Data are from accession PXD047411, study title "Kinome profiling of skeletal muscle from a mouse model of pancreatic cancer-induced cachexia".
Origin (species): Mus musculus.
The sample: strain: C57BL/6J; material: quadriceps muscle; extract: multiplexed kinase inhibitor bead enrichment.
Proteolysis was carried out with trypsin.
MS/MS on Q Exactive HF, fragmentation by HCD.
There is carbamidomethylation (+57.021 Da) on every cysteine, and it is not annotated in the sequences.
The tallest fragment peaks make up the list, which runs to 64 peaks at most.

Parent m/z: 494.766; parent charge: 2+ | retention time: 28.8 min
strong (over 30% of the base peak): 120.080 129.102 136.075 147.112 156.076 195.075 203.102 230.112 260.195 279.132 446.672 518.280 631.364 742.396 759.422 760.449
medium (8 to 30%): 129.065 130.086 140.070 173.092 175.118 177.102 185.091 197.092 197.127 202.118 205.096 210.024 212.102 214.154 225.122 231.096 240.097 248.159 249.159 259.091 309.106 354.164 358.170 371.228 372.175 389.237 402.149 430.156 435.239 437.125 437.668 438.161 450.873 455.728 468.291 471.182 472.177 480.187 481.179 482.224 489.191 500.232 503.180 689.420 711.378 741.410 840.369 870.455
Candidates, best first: {"TQQLEELK": 0.50, "TQQIEELK": 0.50}
Precursor neutral mass: 987.517 Da
Assignments, taking the likeliest candidate: 230.112 b2, 129.102 y1-H2O, 147.112 y1, 759.422 y6, 631.364 y5, 260.195 y2, 742.396 y6-NH3, 518.280 y4, 130.086 y1-NH3, 870.455 y7-NH3, 741.410 y6-H2O, 435.239 y7-H2O++, 372.175 internal LEE, 212.102 b2-H2O, 389.237 y3, 358.170 b3, 202.118 a2, 500.232 internal QLEE, 371.228 y3-H2O, 354.164 internal LEE-H2O